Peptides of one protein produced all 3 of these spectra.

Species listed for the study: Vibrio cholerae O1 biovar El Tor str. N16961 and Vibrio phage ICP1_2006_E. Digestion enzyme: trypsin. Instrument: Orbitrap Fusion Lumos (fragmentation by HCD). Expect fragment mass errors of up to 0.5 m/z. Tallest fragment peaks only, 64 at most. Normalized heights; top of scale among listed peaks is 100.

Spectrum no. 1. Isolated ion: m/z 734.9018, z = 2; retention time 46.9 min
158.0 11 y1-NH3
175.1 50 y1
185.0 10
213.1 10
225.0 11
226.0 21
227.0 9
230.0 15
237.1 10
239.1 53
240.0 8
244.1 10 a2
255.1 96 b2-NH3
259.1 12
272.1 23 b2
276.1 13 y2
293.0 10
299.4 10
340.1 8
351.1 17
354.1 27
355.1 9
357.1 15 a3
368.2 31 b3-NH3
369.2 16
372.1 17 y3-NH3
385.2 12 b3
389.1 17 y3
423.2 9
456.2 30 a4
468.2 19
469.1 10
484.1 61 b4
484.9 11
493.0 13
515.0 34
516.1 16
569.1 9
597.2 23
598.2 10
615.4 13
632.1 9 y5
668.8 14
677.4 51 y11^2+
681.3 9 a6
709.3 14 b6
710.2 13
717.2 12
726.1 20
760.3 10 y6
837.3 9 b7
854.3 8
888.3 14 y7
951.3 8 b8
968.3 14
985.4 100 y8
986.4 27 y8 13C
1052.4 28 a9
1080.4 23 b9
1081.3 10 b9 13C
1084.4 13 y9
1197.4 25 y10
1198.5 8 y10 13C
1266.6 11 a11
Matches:
- DRLVPQQNELTR: 99%

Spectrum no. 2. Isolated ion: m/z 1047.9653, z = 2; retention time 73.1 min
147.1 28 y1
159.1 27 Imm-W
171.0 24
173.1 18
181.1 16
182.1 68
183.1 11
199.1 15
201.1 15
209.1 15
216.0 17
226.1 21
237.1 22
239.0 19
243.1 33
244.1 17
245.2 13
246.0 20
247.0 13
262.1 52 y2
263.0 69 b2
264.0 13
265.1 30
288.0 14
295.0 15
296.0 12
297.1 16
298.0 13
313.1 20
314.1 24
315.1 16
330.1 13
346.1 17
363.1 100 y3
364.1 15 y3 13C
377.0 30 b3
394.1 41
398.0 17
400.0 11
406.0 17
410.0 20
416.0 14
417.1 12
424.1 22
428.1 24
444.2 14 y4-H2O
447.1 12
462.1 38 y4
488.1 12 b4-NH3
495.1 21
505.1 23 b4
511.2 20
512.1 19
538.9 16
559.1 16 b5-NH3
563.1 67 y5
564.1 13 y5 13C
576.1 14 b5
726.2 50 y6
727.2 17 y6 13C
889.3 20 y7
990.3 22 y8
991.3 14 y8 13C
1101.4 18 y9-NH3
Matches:
- DM(ox)NQANTWQTYYTVTDK: 99%

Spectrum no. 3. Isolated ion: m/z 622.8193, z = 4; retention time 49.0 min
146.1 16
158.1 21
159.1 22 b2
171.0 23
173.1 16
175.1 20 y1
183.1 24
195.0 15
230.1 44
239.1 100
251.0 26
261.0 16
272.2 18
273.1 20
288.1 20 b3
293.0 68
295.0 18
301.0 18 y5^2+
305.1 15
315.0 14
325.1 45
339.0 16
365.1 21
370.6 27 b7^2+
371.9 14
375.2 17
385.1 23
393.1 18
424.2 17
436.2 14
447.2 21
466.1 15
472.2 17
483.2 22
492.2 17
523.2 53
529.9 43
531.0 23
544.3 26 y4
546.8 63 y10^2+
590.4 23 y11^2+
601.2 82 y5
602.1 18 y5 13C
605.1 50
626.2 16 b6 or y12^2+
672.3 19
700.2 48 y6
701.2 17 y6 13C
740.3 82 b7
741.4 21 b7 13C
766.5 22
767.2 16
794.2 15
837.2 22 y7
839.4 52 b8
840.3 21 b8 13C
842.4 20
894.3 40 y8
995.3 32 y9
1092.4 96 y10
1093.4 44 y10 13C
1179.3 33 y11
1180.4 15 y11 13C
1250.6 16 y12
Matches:
- TGEKPINVVGGDAASPTGHVGHTMR: 99%

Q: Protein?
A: Flagellar hook protein FlgE (VC_2197, Q9KQ10, Vibrio cholerae).

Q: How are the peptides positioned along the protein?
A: DRLVPQQNELTR (94-105), DMNQANTWQTYYTVTDK (211-227), TGEKPINVVGGDAASPTGHVGHTMR (228-252).

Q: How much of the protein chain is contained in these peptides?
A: They cover 12% of the protein, 54 of its 434 residues.